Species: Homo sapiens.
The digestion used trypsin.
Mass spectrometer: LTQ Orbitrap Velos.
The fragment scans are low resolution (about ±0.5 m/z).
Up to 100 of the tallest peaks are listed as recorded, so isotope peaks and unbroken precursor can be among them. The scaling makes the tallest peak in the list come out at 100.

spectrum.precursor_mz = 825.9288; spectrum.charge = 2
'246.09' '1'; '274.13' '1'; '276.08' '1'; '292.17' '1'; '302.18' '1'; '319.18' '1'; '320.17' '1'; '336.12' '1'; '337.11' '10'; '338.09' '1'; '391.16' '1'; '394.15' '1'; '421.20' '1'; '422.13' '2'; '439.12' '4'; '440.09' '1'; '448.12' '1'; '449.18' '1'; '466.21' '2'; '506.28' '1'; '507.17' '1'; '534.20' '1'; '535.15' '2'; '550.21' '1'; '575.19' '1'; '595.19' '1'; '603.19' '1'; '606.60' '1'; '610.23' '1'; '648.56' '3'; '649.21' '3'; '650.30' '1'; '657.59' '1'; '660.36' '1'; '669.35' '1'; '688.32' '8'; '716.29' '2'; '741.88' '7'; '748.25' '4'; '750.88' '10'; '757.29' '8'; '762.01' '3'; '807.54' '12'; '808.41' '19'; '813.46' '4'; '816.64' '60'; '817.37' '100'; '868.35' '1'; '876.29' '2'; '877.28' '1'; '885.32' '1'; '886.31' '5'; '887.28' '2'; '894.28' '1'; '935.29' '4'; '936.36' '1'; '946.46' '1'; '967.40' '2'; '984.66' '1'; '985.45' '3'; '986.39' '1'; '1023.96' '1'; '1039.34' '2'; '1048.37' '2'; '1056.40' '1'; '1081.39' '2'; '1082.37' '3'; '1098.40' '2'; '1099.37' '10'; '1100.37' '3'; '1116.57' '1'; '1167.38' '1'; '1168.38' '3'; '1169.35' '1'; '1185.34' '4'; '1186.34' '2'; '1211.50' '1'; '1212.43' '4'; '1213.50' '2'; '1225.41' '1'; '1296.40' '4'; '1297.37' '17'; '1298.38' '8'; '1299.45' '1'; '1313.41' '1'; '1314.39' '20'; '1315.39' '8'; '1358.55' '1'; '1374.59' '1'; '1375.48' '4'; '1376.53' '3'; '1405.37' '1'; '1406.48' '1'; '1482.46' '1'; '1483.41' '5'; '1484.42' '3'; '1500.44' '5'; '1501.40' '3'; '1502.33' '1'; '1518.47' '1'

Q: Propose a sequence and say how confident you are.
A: QFYINVER[+6.0201]EEWK[+4.0251]
Est. probability: 0.99

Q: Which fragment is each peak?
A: 337.11 = y2 | 757.29 = y5 | 886.31 = y6 | 985.45 = y7 | 1099.37 = y8 | 1212.43 = y9 | 1375.48 = y10 | 688.32 = y10++ | 762.01 = y11++ | 439.12 = b3 | 1185.34 = b9 | 1314.39 = b10 | 1500.44 = b11 | 750.88 = b11++ | 1081.39 = y8-H2O | 1082.37 = y8-NH3 | 535.15 = b4-NH3 | 649.21 = b5-NH3 | 748.25 = b6-NH3 | 1168.38 = b9-NH3 | 1296.40 = b10-H2O | 1297.37 = b10-NH3 | 1483.41 = b11-NH3 | 816.64 = precursor-H2O++ | 440.09 = b3 M+1 | 650.30 = b5-NH3 M+1 | 887.28 = y6 M+1 | 986.39 = y7 M+1 | 1100.37 = y8 M+1 | 1169.35 = b9-NH3 M+1 | 1186.34 = b9 M+1 | 1213.50 = y9 M+1 | 1298.38 = b10-NH3 M+1 | 1315.39 = b10 M+1 | 1376.53 = y10 M+1 | 1484.42 = b11-NH3 M+1 | 1501.40 = b11 M+1

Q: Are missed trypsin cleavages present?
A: The peptide contains none.

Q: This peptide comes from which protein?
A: Eukaryotic initiation factor 4A-I (EIF4A1, P60842), residues 248 to 259; it is shared, with other genes numbering 1.

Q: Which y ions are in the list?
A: y2, y5, y6, y7, y8, y9, y10 and y11.